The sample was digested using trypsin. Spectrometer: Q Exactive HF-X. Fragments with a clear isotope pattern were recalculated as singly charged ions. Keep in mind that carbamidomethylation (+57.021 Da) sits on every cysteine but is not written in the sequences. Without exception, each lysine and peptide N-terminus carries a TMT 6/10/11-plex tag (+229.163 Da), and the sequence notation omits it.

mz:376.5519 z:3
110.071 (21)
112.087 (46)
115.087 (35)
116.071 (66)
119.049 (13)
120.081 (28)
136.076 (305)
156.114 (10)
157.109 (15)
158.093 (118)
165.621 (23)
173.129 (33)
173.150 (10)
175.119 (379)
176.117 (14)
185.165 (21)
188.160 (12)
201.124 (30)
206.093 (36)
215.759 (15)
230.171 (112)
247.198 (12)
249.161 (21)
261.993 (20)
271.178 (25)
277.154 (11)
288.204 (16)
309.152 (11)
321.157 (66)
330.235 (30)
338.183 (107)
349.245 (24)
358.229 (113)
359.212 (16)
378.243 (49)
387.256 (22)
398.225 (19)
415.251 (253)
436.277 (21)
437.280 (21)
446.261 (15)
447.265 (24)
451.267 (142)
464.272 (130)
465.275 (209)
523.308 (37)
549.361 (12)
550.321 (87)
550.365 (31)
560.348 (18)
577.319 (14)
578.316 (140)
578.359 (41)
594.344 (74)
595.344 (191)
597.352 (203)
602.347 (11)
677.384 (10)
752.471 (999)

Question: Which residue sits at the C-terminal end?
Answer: Arginine (R)

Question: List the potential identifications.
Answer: QGYVIYR (confidence 98%)

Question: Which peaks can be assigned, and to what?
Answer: imm R-NH3 (112.09); imm Y (136.08); y1-H2O (157.11); y1-NH3 (158.09); y1 (175.12); tag ion (230.17); y2-NH3 (321.16); a1 (330.24); y2 (338.18); b1 (358.23); a2 (387.26); b2-NH3 (398.23); b2 (415.25); y3 (451.27); a3 (550.32); b3 (578.32); b4 (677.38)

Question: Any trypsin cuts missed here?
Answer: None.